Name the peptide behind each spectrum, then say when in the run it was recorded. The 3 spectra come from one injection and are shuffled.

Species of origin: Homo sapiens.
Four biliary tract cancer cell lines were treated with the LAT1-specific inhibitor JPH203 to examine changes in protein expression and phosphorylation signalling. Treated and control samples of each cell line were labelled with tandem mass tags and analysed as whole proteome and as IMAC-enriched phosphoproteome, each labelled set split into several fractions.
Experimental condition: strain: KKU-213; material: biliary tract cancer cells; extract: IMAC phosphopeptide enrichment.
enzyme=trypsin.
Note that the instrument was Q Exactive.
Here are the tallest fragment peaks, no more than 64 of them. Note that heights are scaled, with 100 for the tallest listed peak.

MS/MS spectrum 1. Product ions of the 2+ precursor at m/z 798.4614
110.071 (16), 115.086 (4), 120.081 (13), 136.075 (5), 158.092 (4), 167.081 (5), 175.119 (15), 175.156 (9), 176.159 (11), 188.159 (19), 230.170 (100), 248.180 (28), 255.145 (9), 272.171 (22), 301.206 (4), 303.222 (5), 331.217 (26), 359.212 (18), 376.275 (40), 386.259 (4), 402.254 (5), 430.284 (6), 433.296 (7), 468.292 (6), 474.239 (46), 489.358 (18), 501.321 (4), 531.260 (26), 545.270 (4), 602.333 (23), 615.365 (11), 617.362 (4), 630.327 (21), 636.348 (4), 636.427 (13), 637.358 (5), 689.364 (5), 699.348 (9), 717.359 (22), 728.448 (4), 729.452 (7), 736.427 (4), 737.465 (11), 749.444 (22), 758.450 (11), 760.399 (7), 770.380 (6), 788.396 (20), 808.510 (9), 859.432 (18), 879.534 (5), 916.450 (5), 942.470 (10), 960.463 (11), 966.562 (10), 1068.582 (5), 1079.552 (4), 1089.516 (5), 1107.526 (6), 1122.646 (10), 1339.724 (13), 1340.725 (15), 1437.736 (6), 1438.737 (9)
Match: [TMT6plex]-EDGVSAATFLK[TMT6plex]
Reliability: secure
Also possible: none close
Labelled peaks: 376.28 is y1, 489.36 is y2, 636.43 is y3, 808.51 is y5, 359.21 is b1, 474.24 is b2, 531.26 is b3, 630.33 is b4, 717.36 is b5, 788.40 is b6, 859.43 is b7, 699.35 is b5-H2O, 770.38 is b6-H2O, 942.47 is b8-H2O, 331.22 is a1, 602.33 is a4, 689.36 is a5, 760.40 is a6, 120.08 is immonium F, 230.17 is tag ion
Elution time: 71.9 minutes

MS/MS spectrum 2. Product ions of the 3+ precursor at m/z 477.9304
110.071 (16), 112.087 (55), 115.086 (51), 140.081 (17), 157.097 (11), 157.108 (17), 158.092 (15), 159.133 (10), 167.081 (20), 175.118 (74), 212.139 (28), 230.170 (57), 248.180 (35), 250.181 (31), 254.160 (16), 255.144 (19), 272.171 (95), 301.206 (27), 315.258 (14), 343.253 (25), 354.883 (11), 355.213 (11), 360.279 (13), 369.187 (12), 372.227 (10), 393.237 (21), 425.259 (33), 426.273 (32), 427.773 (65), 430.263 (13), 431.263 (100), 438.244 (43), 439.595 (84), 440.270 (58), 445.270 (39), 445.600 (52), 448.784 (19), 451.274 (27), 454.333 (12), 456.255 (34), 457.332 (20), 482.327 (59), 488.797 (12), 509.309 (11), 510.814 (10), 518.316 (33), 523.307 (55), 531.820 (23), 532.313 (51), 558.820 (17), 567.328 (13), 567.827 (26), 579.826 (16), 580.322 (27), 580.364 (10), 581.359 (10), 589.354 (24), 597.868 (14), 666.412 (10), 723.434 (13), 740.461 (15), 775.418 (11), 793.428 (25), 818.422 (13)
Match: [TMT6plex]-LRPSGRPS[Phospho]PR
Reliability: secure
Also possible: none close
Labelled peaks: 175.12 is y1, 272.17 is y2, 343.25 is b1, 250.18 is b2²⁺, 740.46 is b5, 448.78 is b6²⁺, 157.11 is y1-H2O, 158.09 is y1-NH3, 254.16 is y2-H2O, 255.14 is y2-NH3, 438.24 is y4-H3PO4, 482.33 is b2-NH3, 666.41 is b4-NH3, 723.43 is b5-NH3, 440.27 is b6-NH3²⁺, 488.80 is b7-NH3²⁺, 531.82 is b8-H3PO4²⁺, 315.26 is a1, 445.27 is precursor-H3PO4³⁺, 112.09 is immonium R-NH3, 230.17 is tag ion, 445.60 is precursor-H3PO4³⁺ isotope
Elution time: 32.2 minutes

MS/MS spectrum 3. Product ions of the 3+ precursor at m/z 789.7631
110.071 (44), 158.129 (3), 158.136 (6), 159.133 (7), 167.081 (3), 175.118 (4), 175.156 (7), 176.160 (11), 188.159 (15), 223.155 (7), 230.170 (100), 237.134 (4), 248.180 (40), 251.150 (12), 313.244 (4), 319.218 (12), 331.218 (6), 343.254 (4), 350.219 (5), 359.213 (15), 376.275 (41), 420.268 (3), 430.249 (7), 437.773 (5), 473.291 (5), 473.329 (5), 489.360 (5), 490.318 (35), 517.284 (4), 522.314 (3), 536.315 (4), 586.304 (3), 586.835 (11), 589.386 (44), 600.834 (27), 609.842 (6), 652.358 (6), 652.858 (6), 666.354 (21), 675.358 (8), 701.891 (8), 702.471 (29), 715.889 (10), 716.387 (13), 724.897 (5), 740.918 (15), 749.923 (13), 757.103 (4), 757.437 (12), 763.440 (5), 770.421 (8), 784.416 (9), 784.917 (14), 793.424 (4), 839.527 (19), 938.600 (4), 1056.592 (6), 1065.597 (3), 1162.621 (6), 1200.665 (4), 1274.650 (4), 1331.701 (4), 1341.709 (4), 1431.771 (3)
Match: [TMT6plex]-EASK[TMT6plex]S[Phospho]QEMVHLVNK[TMT6plex]
Reliability: secure
Also possible: none close
Labelled peaks: 376.28 is y1, 490.32 is y2, 589.39 is y3, 702.47 is y4, 839.53 is y5, 420.27 is y5²⁺, 938.60 is y6, 359.21 is b1, 430.25 is b2, 517.28 is b3, 437.77 is b4²⁺, 473.29 is y2-NH3, 536.32 is b6-H3PO4²⁺, 1200.67 is b7-H3PO4, 600.83 is b7-H3PO4²⁺, 1331.70 is b8-H3PO4, 666.35 is b8-H3PO4²⁺, 715.89 is b9-H3PO4²⁺, 784.42 is b10-H3PO4²⁺, 331.22 is a1, 757.10 is precursor-H3PO4³⁺, 223.16 is int HL-CO, 237.13 is int VH, 251.15 is int HL, 350.22 is int VHL, 110.07 is immonium H, 230.17 is tag ion, 716.39 is b9-H3PO4²⁺ isotope, 784.92 is b10-H3PO4²⁺ isotope
Elution time: 62.1 minutes